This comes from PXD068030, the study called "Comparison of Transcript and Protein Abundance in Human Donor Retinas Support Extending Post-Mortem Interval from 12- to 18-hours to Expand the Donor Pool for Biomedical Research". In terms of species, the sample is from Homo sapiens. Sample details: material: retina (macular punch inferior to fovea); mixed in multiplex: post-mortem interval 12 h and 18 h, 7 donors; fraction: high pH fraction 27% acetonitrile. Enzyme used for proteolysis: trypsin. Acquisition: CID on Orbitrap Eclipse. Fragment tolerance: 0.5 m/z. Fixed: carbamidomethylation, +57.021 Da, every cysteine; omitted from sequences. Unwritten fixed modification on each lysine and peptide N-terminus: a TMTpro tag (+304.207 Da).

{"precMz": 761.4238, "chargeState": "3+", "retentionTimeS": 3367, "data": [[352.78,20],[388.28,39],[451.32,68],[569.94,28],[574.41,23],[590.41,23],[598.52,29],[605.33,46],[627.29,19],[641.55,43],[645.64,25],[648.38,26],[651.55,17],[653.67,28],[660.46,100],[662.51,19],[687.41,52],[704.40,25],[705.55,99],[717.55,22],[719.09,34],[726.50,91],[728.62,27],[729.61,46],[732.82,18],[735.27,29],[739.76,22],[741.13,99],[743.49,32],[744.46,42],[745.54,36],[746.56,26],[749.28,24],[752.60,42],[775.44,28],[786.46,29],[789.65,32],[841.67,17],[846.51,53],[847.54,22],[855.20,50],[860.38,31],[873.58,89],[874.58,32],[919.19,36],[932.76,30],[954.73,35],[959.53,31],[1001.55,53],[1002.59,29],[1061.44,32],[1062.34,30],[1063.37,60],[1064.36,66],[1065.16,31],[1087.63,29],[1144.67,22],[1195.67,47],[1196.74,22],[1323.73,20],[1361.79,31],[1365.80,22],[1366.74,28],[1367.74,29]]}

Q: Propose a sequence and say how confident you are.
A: GDQVAALQGHQSVIQALSR (prob. 99%)

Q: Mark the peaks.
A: 705.55 b11++; 873.58 y8; 1001.55 y9; 846.51 b6; 687.41 y6; 855.20 b14++; 1195.67 y11; 605.33 b3; 641.55 b10++; 919.19 b15++; 954.73 b16++; 719.09 y13++; 874.58 y8 13C; 959.53 b7; 786.46 y7; 598.52 y11++; 1002.59 y9 13C; 1087.63 b8; 569.94 y10++; 775.44 b5; 704.40 b4; 749.28 b12++; 574.41 y5; 1196.74 y11 13C; 847.54 b6 13C; 1144.67 b9; 1323.73 y12; 352.78 b4++; 662.51 y12++